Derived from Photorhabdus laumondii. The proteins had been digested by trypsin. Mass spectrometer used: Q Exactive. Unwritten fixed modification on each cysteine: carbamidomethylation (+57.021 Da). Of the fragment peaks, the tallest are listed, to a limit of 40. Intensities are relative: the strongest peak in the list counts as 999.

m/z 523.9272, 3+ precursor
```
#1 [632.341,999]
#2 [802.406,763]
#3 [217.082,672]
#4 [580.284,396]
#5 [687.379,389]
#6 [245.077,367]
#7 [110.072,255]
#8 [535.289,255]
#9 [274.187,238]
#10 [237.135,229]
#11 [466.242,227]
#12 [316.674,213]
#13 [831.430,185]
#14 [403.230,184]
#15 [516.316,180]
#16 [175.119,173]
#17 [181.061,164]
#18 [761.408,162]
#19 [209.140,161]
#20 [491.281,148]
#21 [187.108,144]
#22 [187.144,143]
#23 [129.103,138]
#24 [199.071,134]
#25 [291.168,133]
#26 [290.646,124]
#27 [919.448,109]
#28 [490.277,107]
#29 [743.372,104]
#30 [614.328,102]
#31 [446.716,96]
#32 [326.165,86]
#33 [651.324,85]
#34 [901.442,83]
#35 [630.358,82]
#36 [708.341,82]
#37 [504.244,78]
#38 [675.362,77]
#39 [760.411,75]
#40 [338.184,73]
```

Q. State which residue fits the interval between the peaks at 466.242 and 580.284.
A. Observed 114.042, residue mass 114.043, matched to asparagine (N).

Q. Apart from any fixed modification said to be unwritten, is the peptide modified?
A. No, there is none to report.

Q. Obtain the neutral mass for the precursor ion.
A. Using (m/z − 1.00728) × 3, the mass is 1568.760 Da.

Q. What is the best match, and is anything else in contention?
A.
1. HVTQNAGTEPPFSGK, high, 99%

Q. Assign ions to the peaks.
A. {"632.341": "y6", "580.284": "b5", "110.072": "imm. H", "535.289": "y5", "237.135": "b2", "466.242": "b4", "316.674": "y6++", "209.140": "a2", "187.108": "y2-NH3", "129.103": "y1-H2O", "291.168": "y3", "290.646": "b5++", "919.448": "y9", "743.372": "y7-H2O", "614.328": "y6-H2O", "326.165": "b6++", "651.324": "b6", "901.442": "y9-H2O", "708.341": "b7", "338.184": "b3"}

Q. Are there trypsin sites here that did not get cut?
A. It has none.

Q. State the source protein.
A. Peptide methionine sulfoxide reductase MsrB (msrB, Q7N400), residues 19 to 33.

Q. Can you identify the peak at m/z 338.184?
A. The ion b3 accounts for m/z 338.184: the first 3 residues (HVT), charge 1+.

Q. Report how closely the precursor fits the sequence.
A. Computed m/z 523.9267, giving +0.9 ppm error.